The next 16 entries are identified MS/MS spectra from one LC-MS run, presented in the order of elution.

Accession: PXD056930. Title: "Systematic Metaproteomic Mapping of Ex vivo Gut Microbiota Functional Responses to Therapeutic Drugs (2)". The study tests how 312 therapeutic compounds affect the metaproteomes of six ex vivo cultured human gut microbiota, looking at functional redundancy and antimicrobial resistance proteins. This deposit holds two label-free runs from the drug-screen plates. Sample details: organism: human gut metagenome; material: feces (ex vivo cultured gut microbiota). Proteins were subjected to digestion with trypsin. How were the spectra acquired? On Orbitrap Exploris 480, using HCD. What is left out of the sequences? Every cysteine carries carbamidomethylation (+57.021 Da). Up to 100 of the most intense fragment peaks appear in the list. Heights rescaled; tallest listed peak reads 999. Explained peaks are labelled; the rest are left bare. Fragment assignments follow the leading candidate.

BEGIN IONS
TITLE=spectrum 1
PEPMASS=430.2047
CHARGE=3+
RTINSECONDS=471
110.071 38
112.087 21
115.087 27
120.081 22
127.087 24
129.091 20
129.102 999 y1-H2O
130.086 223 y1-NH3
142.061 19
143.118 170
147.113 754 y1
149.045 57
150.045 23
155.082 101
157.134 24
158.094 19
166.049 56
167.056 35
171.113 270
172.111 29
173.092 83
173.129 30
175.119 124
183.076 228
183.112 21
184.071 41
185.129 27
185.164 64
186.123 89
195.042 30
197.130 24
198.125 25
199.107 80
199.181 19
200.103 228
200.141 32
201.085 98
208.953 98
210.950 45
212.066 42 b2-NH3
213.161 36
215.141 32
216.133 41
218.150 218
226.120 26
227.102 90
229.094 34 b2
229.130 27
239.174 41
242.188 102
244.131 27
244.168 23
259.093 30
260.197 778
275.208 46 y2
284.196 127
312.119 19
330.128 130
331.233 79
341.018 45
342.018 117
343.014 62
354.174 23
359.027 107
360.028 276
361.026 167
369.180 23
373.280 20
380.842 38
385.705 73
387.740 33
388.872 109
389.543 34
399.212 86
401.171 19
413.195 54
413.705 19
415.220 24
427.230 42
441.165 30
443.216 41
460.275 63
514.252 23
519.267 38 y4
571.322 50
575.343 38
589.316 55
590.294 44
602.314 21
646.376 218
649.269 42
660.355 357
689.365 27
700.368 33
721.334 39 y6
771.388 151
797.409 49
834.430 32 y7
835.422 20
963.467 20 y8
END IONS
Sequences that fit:
1) NNPEISDEDKK (90%)
Elemental formula: C52H85N15O23
Neutral mass: 1287.592 Da

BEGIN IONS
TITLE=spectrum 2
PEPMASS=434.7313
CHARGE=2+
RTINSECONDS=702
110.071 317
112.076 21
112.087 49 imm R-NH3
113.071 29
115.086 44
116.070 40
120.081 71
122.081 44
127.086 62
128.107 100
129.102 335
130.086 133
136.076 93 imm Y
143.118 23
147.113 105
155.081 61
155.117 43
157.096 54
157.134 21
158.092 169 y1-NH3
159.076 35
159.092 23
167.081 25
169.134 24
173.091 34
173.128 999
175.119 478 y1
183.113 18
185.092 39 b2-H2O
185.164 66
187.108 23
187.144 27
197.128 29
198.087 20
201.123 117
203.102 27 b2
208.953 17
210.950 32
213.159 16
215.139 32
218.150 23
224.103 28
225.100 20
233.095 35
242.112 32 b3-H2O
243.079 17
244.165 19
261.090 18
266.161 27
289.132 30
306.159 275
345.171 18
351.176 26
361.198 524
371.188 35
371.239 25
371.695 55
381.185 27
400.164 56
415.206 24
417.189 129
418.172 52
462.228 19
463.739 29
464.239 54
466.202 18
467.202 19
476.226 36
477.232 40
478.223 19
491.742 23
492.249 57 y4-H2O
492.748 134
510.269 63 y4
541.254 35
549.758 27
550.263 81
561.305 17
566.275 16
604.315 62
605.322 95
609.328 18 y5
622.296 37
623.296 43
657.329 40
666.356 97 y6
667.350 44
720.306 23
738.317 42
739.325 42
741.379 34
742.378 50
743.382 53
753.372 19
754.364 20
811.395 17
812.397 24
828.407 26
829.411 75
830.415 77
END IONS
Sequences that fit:
1) TTGVATYR (95%)
Elemental formula: C37H61N11O13
Neutral mass: 867.448 Da

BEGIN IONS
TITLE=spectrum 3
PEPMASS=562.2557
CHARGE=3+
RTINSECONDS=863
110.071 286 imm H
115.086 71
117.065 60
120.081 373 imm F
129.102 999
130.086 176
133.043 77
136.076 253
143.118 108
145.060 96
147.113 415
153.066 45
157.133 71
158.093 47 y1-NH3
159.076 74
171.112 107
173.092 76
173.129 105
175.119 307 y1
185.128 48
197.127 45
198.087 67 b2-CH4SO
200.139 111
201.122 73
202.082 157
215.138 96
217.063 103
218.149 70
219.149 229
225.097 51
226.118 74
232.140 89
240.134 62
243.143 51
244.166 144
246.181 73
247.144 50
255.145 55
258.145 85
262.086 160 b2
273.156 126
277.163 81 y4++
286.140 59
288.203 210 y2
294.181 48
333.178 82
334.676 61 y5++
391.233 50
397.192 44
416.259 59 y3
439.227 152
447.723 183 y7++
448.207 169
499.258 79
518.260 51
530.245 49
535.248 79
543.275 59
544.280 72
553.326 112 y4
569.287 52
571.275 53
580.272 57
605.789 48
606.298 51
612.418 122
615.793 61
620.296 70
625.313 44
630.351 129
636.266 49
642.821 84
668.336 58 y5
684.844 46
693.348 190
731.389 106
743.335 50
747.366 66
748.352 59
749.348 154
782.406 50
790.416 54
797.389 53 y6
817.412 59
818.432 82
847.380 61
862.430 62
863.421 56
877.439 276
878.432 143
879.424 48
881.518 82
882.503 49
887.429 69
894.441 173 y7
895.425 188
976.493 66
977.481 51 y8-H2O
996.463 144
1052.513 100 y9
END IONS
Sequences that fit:
1) M[Oxidation]NFSHGTPEDHQLR (99%)
Elemental formula: C70H105N23O24S
Neutral mass: 1683.745 Da

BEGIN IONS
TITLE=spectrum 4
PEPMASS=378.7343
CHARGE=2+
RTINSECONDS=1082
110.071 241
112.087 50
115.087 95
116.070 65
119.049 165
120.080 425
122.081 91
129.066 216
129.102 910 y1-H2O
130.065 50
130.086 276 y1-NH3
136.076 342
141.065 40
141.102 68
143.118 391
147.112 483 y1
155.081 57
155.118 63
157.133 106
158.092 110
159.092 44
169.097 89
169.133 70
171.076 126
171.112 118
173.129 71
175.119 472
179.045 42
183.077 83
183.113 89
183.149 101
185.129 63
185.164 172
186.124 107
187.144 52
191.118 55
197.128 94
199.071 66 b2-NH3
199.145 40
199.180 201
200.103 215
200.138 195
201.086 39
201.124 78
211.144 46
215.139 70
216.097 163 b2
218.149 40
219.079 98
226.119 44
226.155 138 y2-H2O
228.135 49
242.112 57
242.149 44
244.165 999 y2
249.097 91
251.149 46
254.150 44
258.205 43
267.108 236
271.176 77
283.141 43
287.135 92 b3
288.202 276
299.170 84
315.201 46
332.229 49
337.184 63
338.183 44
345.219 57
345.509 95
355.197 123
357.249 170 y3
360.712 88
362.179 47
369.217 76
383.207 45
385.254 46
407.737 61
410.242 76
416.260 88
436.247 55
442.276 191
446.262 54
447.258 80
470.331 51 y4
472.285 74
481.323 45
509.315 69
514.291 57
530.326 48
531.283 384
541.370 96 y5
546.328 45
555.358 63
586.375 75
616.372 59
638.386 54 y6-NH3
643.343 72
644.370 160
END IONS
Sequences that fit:
1) TNALLPK (90%)
Elemental formula: C34H61N9O10
Neutral mass: 755.454 Da

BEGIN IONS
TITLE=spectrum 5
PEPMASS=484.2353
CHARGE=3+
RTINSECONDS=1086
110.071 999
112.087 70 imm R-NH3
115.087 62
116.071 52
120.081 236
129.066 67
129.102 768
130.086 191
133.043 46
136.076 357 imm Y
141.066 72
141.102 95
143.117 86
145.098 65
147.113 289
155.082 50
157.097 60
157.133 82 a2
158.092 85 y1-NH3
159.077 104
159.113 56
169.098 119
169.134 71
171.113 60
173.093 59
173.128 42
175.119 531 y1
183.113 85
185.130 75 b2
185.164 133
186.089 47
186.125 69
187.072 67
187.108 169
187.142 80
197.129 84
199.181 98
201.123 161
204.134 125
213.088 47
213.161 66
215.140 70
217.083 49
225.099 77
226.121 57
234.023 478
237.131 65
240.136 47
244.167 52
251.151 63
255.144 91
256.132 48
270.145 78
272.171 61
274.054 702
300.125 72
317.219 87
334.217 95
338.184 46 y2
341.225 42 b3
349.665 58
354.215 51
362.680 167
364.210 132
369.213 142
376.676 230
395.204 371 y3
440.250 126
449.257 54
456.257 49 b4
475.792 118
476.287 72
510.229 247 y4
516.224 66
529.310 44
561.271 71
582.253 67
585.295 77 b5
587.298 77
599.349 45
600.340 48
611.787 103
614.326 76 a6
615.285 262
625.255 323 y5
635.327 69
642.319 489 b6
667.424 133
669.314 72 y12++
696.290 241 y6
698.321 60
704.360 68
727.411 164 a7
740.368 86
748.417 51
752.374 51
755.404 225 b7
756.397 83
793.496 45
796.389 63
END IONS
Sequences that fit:
1) IARDEGLADDGYR (99%)
Elemental formula: C60H95N19O23
Neutral mass: 1449.684 Da

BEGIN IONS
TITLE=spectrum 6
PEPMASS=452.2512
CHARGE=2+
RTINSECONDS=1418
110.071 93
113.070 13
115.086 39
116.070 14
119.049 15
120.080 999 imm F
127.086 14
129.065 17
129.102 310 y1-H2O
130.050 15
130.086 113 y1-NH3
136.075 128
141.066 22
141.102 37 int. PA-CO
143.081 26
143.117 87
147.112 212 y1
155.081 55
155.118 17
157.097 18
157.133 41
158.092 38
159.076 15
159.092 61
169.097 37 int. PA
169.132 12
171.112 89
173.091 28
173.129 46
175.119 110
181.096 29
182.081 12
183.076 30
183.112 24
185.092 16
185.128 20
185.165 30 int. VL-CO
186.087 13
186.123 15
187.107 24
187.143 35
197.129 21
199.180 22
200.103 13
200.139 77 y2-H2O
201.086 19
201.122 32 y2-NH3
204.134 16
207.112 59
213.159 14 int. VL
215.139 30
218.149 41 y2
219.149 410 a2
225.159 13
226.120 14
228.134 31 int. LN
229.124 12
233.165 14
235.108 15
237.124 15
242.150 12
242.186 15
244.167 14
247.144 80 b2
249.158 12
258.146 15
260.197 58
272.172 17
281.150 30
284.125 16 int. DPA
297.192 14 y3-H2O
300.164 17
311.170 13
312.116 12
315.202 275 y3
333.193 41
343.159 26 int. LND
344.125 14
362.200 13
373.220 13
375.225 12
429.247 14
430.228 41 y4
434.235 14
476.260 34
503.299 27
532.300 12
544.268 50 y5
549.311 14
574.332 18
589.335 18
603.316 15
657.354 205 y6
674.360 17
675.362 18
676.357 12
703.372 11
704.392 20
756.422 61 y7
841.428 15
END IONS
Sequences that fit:
1) FVLNDPAK (99%)
Elemental formula: C42H66N10O12
Neutral mass: 902.488 Da

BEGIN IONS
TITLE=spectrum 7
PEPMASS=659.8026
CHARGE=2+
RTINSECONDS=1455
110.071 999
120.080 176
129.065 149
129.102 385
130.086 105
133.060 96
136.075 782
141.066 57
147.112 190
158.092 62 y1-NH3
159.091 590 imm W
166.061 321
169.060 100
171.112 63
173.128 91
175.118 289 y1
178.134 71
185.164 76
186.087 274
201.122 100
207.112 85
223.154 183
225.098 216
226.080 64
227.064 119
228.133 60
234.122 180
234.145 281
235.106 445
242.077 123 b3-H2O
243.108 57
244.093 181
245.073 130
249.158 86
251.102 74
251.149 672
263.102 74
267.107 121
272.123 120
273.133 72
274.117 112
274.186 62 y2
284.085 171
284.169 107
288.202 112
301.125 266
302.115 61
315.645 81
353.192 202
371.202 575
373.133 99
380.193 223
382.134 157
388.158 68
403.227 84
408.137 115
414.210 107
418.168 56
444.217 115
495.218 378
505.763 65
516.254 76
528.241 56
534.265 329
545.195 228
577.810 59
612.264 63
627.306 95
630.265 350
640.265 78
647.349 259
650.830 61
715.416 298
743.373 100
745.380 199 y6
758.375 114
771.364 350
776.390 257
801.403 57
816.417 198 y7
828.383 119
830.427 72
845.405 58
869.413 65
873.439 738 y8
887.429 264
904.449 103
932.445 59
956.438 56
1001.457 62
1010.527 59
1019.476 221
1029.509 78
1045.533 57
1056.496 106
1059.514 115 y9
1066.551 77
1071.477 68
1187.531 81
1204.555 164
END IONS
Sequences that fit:
1) GSDWGADQEVVR (90%)
Elemental formula: C55H83N17O21
Neutral mass: 1317.591 Da
Likely interfering peptide: LHEDYIGQDQELYHSK, charge 3, m/z 658.98; its peaks: y1 = 147.112 | y2 = 234.145 | b2 = 251.149 | y3 = 371.202 | b3 = 380.193 | b4 = 495.218 | y4 = 534.265 | y5 = 647.349 | b6 = 771.364 | y6 = 776.390 | b7 = 828.383 | y7 = 904.449 | b8 = 956.438 | y8 = 1019.476 | y10 = 1204.555

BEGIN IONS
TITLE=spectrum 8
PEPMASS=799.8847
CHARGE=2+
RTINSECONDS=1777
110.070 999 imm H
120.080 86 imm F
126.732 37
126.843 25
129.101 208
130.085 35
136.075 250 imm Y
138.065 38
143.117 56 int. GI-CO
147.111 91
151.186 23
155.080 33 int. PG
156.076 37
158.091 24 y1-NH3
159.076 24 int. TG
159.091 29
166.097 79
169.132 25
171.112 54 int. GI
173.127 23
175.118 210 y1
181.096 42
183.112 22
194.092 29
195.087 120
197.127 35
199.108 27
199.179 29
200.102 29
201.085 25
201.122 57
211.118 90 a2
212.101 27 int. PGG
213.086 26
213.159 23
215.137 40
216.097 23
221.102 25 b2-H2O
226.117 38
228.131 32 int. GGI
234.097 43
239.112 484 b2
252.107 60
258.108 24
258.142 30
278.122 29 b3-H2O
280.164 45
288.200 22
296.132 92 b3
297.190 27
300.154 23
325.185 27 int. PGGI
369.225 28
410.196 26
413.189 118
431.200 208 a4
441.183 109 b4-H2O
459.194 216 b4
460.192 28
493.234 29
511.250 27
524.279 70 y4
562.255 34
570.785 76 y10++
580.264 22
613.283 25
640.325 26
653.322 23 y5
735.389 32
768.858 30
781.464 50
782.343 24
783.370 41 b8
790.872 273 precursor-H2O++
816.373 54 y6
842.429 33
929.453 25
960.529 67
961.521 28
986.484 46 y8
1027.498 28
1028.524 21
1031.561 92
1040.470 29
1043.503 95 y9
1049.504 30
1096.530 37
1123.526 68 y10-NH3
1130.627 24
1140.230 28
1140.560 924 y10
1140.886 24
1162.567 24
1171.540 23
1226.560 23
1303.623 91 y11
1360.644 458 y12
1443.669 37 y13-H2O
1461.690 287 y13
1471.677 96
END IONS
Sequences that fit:
1) HTGYPGGIYETTFR (99%)
Elemental formula: C73H103N19O22
Neutral mass: 1597.755 Da
Likely interfering peptide: VGDPTVAGATVEASVVK, charge 2, m/z 800.43; its peaks: y1 = 147.111 | b7 = 640.325 | y10 = 960.529 | y11 = 1031.561 | y12 = 1130.627

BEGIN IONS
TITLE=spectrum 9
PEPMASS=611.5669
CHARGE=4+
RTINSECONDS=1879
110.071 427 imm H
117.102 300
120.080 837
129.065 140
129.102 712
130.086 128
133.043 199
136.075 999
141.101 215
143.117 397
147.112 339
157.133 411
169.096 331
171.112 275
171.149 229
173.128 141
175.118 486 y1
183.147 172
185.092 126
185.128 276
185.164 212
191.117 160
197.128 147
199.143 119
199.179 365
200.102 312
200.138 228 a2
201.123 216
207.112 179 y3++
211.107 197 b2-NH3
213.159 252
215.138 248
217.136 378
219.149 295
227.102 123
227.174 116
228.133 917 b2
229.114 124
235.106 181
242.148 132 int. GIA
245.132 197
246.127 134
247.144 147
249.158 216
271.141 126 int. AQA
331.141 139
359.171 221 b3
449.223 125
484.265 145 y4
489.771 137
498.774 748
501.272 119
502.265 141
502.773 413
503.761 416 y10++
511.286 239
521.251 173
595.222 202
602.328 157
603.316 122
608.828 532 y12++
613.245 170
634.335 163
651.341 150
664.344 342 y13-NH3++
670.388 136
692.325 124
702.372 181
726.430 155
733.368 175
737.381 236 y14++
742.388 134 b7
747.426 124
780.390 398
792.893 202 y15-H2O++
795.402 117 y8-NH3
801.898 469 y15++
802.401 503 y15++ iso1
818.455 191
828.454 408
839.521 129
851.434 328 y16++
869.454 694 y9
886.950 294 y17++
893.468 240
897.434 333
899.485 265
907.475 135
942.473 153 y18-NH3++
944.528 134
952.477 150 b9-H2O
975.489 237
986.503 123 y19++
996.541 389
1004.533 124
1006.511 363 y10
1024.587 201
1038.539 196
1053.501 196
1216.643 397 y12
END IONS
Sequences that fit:
1) VQMLAQAVEEQPLHGGTGIAHTR (99%)
Elemental formula: C104H171N33O33S
Neutral mass: 2442.238 Da

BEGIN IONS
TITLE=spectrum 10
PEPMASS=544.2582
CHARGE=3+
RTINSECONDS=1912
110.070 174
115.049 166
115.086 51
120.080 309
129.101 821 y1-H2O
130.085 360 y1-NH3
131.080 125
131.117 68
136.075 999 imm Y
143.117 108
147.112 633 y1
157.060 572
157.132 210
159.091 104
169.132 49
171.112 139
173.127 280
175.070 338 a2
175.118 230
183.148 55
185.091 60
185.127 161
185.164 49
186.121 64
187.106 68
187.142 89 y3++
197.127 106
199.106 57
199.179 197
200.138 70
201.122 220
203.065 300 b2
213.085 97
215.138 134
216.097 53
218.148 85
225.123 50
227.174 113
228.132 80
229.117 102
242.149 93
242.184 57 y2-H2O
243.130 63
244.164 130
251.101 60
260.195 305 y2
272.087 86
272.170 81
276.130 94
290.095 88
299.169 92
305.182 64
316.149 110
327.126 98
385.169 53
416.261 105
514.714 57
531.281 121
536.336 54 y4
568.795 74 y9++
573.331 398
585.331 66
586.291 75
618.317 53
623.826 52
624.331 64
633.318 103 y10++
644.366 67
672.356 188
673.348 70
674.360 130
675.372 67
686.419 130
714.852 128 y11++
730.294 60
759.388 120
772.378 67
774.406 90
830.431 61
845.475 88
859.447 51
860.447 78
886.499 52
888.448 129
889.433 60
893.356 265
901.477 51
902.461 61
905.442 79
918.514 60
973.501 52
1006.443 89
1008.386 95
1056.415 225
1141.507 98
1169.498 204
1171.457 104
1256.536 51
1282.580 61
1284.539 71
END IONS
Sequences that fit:
1) SDYEDRVDDYIIK (99%)
Elemental formula: C71H107N17O27
Neutral mass: 1629.753 Da
Likely interfering peptide: TKAPDLTAADIDAAVR, charge 3, m/z 543.30; its peaks: y1 = 175.118 | y4 = 416.261 | y5 = 531.281 | y6 = 644.366 | y7 = 759.388 | y8 = 830.431

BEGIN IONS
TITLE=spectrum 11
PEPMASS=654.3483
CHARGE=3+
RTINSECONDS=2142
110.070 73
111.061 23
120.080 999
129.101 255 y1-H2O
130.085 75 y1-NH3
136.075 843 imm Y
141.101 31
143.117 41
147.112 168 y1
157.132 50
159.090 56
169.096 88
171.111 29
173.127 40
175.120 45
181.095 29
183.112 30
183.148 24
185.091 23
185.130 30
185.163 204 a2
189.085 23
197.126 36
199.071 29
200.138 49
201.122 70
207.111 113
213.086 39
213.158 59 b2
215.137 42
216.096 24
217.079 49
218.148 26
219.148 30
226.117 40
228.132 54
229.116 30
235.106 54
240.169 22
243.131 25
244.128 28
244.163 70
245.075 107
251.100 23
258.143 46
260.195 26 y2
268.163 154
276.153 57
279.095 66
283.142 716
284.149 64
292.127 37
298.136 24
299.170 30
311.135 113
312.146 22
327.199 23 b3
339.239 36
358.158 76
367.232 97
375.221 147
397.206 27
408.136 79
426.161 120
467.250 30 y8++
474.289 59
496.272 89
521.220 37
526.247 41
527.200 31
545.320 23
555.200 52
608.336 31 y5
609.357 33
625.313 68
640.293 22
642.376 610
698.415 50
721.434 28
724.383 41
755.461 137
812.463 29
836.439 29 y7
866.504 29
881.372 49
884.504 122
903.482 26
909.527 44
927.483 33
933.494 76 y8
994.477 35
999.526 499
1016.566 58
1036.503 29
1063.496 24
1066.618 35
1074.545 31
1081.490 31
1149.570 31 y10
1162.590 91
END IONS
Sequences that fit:
1) VINLDKESEPDIYNAIK (99%)
Elemental formula: C87H141N21O30
Neutral mass: 1960.023 Da
Likely interfering peptide: FYDELPAVVEK, charge 2, m/z 655.34; its peaks: y2 = 276.153 | b2 = 311.135 | y3 = 375.221 | b3 = 426.161 | y4 = 474.289 | b4 = 555.200 | y6 = 642.376 | y7 = 755.461 | y8 = 884.504 | y9 = 999.526 | y10 = 1162.590

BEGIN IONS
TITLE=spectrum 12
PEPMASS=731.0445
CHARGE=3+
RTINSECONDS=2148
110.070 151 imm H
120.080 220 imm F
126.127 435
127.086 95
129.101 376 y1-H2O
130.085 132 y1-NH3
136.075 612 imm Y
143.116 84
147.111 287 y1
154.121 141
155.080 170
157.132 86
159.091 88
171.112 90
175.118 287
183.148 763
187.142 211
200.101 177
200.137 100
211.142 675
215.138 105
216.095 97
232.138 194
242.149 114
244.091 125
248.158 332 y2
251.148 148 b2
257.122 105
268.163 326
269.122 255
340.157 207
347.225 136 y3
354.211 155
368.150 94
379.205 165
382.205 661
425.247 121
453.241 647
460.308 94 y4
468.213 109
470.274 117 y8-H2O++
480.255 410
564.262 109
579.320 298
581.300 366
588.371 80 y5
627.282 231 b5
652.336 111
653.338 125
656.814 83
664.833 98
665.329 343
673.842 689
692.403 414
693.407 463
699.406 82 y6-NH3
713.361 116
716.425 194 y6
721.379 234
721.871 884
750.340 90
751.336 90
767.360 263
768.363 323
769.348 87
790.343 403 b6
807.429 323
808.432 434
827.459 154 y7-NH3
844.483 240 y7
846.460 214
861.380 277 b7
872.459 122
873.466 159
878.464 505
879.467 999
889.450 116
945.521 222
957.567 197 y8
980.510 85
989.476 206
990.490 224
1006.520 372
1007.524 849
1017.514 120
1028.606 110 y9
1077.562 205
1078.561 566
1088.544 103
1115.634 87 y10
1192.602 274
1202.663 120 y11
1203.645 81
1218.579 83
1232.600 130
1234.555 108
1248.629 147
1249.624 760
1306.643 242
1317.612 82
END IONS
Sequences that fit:
1) IHNDFYAQSSALQQQLVTK (99%)
Elemental formula: C97H151N27O31
Neutral mass: 2190.112 Da

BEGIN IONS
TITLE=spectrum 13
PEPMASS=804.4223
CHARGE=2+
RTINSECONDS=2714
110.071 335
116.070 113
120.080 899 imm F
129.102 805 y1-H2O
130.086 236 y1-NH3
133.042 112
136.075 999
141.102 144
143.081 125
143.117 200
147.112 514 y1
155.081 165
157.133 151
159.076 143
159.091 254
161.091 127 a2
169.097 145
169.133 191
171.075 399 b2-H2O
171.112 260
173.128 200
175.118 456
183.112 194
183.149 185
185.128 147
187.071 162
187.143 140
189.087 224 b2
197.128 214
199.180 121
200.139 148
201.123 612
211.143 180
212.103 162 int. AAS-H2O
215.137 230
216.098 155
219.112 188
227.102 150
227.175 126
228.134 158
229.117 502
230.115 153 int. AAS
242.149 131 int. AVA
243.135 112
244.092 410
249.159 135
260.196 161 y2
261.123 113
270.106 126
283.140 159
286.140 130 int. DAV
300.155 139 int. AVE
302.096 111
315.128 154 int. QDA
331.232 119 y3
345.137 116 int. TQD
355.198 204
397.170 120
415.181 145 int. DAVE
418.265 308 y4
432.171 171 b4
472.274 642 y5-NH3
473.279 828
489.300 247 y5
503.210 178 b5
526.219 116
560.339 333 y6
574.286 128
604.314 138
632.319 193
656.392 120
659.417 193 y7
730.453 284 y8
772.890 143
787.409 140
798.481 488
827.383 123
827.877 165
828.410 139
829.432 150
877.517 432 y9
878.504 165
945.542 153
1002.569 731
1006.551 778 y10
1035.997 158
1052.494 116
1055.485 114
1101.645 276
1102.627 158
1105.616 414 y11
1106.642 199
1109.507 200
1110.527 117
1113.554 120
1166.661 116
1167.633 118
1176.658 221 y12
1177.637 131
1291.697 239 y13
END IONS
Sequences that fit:
1) STQDAVEFAVAASALK (90%)
Elemental formula: C70H114N18O25
Neutral mass: 1606.830 Da

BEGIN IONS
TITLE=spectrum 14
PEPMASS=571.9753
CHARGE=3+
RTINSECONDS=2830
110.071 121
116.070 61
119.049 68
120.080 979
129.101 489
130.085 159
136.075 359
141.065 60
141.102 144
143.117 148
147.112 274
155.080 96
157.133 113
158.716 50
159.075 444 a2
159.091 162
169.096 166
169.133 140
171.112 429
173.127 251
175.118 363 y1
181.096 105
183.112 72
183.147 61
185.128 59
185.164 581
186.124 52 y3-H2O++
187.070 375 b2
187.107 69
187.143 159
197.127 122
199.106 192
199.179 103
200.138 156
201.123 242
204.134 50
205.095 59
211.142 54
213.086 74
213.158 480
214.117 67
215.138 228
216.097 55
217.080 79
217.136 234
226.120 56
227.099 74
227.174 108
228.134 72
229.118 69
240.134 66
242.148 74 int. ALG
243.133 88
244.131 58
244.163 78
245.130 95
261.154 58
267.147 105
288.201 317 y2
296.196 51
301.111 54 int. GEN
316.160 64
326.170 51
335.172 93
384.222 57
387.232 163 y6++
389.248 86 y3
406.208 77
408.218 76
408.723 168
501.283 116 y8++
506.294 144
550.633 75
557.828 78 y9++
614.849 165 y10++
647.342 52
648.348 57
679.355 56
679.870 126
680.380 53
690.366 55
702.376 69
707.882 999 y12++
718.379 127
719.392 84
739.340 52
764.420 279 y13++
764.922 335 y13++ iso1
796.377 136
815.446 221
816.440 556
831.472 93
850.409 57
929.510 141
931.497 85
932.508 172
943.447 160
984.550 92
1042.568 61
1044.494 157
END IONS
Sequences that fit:
1) DALGENILDRVETIR (99%)
Elemental formula: C72H124N22O26
Neutral mass: 1712.904 Da

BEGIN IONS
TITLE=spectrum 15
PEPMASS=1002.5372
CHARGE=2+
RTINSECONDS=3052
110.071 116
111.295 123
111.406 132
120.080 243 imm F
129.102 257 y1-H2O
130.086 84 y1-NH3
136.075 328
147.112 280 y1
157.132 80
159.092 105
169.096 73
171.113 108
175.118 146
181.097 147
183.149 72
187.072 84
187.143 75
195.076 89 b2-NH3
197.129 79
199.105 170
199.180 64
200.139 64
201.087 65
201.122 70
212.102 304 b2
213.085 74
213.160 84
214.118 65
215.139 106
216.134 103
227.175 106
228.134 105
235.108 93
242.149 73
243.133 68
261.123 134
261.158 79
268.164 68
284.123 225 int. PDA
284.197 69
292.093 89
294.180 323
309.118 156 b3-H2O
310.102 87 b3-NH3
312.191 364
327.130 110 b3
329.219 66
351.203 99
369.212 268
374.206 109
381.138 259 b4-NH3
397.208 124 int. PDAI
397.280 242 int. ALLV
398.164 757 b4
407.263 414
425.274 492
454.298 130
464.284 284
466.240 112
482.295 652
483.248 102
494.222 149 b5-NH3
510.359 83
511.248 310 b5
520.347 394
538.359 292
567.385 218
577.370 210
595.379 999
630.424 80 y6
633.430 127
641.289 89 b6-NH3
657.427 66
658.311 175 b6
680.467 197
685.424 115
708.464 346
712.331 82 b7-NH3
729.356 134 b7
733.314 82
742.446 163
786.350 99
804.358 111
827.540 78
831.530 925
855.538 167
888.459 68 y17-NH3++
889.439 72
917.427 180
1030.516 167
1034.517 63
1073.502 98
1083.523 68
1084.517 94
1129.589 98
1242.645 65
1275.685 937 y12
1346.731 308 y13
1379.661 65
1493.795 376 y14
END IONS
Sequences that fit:
1) NPDAIFAPGNFTESALLVK (90%)
Elemental formula: C92H142N22O28
Neutral mass: 2003.060 Da

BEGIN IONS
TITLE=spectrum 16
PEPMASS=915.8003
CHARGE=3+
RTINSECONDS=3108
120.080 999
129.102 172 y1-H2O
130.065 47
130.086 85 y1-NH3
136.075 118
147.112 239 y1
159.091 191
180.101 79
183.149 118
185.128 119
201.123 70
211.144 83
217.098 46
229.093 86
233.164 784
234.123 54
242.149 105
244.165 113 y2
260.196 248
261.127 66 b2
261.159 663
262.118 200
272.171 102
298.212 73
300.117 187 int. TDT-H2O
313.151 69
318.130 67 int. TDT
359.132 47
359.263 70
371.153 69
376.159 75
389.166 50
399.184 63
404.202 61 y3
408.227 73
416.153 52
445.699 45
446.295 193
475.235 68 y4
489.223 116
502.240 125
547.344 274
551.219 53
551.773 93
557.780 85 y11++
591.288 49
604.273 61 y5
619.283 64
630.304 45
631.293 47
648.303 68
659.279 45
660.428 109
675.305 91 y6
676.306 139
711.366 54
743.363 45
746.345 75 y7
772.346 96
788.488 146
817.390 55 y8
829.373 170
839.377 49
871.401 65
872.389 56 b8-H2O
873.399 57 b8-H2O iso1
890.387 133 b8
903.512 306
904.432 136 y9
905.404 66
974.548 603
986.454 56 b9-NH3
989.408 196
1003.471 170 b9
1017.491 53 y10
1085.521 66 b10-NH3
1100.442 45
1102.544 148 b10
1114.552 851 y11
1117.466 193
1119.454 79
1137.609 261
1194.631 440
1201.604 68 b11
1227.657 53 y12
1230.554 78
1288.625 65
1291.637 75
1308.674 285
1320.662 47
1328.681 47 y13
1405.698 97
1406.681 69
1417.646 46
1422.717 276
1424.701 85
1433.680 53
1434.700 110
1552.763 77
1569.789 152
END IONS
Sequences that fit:
1) IM[Oxidation]NSALDELVVTDTIPLSAAAEACPK (90%)
Elemental formula: C117H197N29O42S2
Neutral mass: 2744.379 Da
Likely interfering peptide: FLFNNGYADQITSVLK, charge 2, m/z 915.48; its peaks: y2 = 260.196 | b2 = 261.159 | y3 = 359.263 | b3 = 408.227 | y4 = 446.295 | y5 = 547.344 | y6 = 660.428 | y7 = 788.488 | y8 = 903.512 | y9 = 974.548 | y10 = 1137.609 | y11 = 1194.631 | y12 = 1308.674 | y13 = 1422.717 | y14 = 1569.789